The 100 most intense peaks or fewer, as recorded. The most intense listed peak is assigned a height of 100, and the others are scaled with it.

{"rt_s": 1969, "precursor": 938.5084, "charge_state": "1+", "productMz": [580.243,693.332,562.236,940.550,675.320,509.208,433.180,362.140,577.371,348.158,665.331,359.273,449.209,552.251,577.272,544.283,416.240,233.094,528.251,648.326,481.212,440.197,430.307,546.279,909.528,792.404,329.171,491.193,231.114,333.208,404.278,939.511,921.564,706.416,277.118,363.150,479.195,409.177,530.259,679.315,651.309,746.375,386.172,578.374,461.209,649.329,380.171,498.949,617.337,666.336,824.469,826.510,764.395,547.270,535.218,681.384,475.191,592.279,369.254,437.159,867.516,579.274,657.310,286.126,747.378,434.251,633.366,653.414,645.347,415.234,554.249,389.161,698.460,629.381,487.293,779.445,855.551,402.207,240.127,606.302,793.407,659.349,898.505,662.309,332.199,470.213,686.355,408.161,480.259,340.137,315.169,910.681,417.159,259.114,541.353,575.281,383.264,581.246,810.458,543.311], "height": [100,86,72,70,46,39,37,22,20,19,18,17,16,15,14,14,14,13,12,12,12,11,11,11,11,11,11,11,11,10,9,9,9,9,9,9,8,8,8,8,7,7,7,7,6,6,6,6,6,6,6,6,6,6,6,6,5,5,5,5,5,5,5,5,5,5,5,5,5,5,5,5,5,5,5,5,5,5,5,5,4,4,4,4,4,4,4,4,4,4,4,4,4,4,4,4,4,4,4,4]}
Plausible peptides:
* TMEFALVK | 0.99
Calculated mass: 937.4943 Da
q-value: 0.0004
Protein: Necdin (NDN, Q99608)
Precursor neutral mass: 937.501 Da
Residues the ladder does not order: T1-M2
Annotation: 233.094 [b2], 259.114 [int. EF-H2O], 277.118 [int. EF], 332.199 [int. FAL], 348.158 [int. EFA], 359.273 [y3], 362.140 [b3], 363.150 [b3+i], 408.161 [int. MEF], 430.307 [y4], 479.195 [int. MEFA], 481.212 [a4], 491.193 [b4-H2O], 509.208 [b4], 552.251 [a5], 562.236 [b5-H2O], 577.371 [y5], 578.374 [y5+i], 580.243 [b5], 581.246 [b5+i], 665.331 [a6], 666.336 [a6+i], 675.320 [b6-H2O], 693.332 [b6], 706.416 [y6], 764.395 [a7], 792.404 [b7], 793.407 [b7+i]

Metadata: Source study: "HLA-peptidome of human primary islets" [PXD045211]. Taxon: Homo sapiens. Sample conditions: material: pancreatic islets; clinical group: non-diabetic donor; treatment: none (untreated); extract: HLA class I-bound peptides (W6/32 immunoprecipitation). There was no protease digestion in this experiment. Acquisition instrument: timsTOF SCP.